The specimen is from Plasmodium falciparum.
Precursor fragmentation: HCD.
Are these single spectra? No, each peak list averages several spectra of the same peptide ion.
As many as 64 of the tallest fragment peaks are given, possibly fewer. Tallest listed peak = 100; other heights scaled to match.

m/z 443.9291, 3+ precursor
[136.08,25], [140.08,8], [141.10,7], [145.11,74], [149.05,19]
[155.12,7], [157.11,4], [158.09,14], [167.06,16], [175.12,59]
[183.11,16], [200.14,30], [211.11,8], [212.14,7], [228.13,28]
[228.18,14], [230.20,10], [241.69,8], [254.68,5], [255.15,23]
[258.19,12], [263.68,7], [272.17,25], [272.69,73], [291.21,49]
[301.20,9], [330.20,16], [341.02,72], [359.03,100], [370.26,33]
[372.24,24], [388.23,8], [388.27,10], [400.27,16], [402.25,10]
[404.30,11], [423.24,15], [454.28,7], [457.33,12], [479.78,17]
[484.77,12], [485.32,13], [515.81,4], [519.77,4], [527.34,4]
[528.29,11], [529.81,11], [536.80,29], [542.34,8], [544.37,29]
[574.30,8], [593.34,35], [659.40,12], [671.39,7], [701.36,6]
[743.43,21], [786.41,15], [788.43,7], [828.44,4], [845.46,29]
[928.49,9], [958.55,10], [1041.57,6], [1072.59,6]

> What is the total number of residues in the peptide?
The peptide has 9 residues.

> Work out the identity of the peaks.
y1 = 175.12, y2 = 272.17, y3 = 544.37, y3++ = 272.69, y4 = 659.40, y4++ = 330.20, y6 = 845.46, y6++ = 423.24, y7 = 958.55, y7++ = 479.78, y8 = 1072.59, y8++ = 536.80, b1 = 258.19, b2 = 372.24, b3 = 485.32, b4 = 542.34, b5 = 671.39, b6 = 786.41, b7++ = 529.81, y1-H2O = 157.11, y1-NH3 = 158.09, y2-NH3 = 255.15, y3-NH3 = 527.34, y6-NH3 = 828.44, y8-NH3++ = 528.29, a1 = 230.20, a3 = 457.33, int(NL-CO) = 200.14, int(NL) = 228.13, int(K[iTRAQ4plex]P) = 370.26, int(DK[iTRAQ4plex]) = 388.23, int(GEDK[iTRAQ4plex]) = 574.30, tag ion = 145.11

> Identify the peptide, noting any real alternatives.
[iTRAQ4plex]-INLGEDK[iTRAQ4plex]PR
Conf.: 99%

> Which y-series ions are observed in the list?
y1, y2, y3, y4, y6, y7 and y8.

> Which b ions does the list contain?
b1, b2, b3, b4, b5, b6 and b7.

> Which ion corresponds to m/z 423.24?
m/z 423.24 is assigned as y6++, that is, the last 6 residues (GEDKPR), charge 2+.